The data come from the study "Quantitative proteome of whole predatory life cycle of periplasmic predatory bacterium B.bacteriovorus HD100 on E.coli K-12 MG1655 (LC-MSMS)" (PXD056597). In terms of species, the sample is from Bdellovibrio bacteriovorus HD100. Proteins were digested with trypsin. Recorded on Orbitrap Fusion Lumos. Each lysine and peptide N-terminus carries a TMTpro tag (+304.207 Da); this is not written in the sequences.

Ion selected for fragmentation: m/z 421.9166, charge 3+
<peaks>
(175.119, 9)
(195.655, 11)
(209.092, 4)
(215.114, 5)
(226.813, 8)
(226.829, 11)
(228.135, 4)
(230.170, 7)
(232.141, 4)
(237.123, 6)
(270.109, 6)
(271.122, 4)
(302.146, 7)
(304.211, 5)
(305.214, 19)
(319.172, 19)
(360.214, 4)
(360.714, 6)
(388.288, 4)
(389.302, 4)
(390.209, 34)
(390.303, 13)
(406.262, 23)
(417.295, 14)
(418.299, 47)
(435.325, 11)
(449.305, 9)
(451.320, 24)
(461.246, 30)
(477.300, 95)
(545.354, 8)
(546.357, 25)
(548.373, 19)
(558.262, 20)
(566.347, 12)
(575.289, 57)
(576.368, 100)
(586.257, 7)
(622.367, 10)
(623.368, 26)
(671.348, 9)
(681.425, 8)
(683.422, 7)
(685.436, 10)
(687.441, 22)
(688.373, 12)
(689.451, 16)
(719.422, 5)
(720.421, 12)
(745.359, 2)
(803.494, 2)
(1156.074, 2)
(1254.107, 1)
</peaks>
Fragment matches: {"y1": 175.119, "y2-NH3": 215.114, "int. IN": 228.135, "y2": 232.141, "y3-NH3": 302.146, "whole tag": 305.214, "y3": 319.172, "y4": 390.209, "b1": 406.262, "a2": 449.305, "y5": 461.246, "b2": 477.300, "a3": 548.373, "y6-NH3": 558.262, "y6": 575.289, "b3": 576.368, "y7-NH3": 671.348, "y7": 688.373, "b4": 689.451, "b5": 803.494}
ID: TAVINAASGR, probability 99%
Modifications: only the fixed ones
Formula: C47[13C]7H95N15[15N]2O17
Calculated mass: 1262.7267 Da
Mass error: +1.0 ppm
Backbone bonds with an ion: 9 of 9
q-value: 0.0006
Protein match: Maltose/maltodextrin-binding periplasmic protein (malE, P0AEX9)
Location: 371-380
Neutral mass: 1262.728 Da
Residues the ladder does not order: none